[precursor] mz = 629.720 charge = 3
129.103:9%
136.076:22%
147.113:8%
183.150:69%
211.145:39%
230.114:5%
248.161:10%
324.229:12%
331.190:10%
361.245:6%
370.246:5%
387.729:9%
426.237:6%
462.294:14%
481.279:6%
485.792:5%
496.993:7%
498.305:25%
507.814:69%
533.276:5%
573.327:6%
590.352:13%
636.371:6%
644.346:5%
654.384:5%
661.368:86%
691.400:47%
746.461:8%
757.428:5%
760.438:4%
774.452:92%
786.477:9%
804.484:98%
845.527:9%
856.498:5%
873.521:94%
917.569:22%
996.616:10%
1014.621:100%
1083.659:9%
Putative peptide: KGALQYLVPILTQTLTK
How sure: strong
Other possibilities: nothing close
Formula: C88H151N21O24 | Calculated monoisotopic mass: 1886.1241 Da | Matched intensity: 97% | Cleavages seen: 13 of 16 | Protein: Importin subunit beta-1 (KPNB1, Q14974) | Protein's organism: Homo sapiens | Neutral mass: 1886.138 Da | Residues whose order the peaks leave open: K1-L4
Explained peaks:
129.103:9% <y1-H2O+>
136.076:22% <immonium Y>
147.113:8% <y1+>
183.150:69% <internal-PI-CO>
211.145:39% <internal-PI>
230.114:5% <internal-TQ>
248.161:10% <y2+>
324.229:12% <internal-PIL>
331.190:10% <b6++>
361.245:6% <y3+>
370.246:5% <b4+>
387.729:9% <b7++>
426.237:6% <unknown>
462.294:14% <y4+>
481.279:6% <b5-NH3+>
485.792:5% <b9++>
496.993:7% <unknown>
498.305:25% <b5+>
507.814:69% <y9++>
533.276:5% <unknown>
573.327:6% <y5-NH3+>
590.352:13% <y5+>
636.371:6% <unknown>
644.346:5% <b6-NH3+>
654.384:5% <internal-PILTQT>
661.368:86% <b6+>
691.400:47% <y6+>
746.461:8% <a7+>
757.428:5% <b7-NH3+>
760.438:4% <unknown>
774.452:92% <b7+>
786.477:9% <y7-H2O+>
804.484:98% <y7+>
845.527:9% <a8+>
856.498:5% <b8-NH3+>
873.521:94% <b8+>
917.569:22% <y8+>
996.616:10% <y9-H2O+>
1014.621:100% <y9+>
1083.659:9% <b10+>

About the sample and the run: The biological material was derived from Homo sapiens. Spectra were acquired by HCD fragmentation.